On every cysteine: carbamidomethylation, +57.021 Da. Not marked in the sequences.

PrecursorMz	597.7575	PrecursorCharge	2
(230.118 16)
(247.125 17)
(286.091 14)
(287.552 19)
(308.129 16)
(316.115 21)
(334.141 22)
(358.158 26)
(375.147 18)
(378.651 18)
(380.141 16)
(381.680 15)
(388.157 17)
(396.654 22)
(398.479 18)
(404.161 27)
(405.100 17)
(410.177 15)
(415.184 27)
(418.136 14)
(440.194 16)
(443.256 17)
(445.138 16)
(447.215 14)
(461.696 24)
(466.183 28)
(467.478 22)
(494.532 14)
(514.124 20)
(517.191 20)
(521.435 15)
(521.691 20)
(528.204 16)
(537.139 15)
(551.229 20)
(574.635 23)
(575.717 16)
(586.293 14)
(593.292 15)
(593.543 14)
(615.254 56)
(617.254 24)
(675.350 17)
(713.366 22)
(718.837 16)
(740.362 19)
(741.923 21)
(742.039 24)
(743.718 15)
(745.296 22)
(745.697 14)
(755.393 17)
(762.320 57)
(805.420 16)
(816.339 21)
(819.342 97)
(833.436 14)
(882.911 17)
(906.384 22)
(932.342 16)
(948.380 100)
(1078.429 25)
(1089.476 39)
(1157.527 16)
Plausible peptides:
* KCDPNFGEEV: 0.99
PTMs: only the fixed ones | Theoretical neutral mass: 1193.5023 Da | Intensity explained: 37% | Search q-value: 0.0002 | Protein: Poly(3-hydroxyalkanoate) depolymerase (CCNA_00250, A0A0H3C4T8) | Protein positions: 411-420 | Organism: Caulobacter vibrioides | Precursor neutral mass: 1193.500 Da | Order taken from the database: K1-C2, P4-N5, E9-V10
Interpreted peaks: 247.125 y2, 906.384 y8, 404.161 b3, 615.254 b5, 308.129 b5++, 762.320 b6, 819.342 b7, 410.177 b7++, 948.380 b8, 358.158 y3-H2O, 415.184 y4-H2O, 745.296 b6-NH3, 466.183 b8-NH3++, 316.115 internal GEE

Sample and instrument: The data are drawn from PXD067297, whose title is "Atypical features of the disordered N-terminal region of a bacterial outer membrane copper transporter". Organism of origin: Caulobacter vibrioides NA1000. Sample conditions: strain: NA1000; medium: PYE. Digestion enzyme: trypsin. The instrument in this experiment was timsTOF Pro.